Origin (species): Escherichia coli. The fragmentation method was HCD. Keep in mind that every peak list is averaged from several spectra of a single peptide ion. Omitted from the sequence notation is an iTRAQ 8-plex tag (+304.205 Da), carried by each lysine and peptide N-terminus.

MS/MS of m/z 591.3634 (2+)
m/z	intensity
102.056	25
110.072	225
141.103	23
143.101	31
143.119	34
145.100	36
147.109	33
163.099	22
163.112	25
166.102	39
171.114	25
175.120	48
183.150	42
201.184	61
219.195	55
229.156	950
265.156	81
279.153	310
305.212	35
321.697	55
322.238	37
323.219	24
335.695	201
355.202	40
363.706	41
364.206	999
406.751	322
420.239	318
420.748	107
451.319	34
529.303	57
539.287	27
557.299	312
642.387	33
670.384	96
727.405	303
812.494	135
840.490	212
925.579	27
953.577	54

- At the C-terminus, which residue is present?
  L/I (leucine or isoleucine).

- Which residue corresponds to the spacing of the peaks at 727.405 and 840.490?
  The match is leucine or isoleucine (L/I): gap 113.085, residue mass 113.084.

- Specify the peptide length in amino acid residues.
  The peptide is 8 residues long.

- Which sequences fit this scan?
  DHLGIIPL - very high

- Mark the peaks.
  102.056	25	n/a
110.072	225	immonium H
141.103	23	n/a
143.101	31	n/a
143.119	34	int. LG-CO
145.100	36	n/a
147.109	33	n/a
163.099	22	n/a
163.112	25	n/a
166.102	39	n/a
171.114	25	int. LG
175.120	48	n/a
183.150	42	n/a
201.184	61	n/a
219.195	55	n/a
229.156	950	y2
265.156	81	n/a
279.153	310	n/a
305.212	35	cleaved tag
321.697	55	n/a
322.238	37	n/a
323.219	24	n/a
335.695	201	n/a
355.202	40	b4-H2O++
363.706	41	n/a
364.206	999	b4++
406.751	322	n/a
420.239	318	b1
420.748	107	b5++
451.319	34	n/a
529.303	57	a2
539.287	27	b2-H2O
557.299	312	b2
642.387	33	a3
670.384	96	b3
727.405	303	b4
812.494	135	a5
840.490	212	b5
925.579	27	a6
953.577	54	b6

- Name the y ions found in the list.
  y2.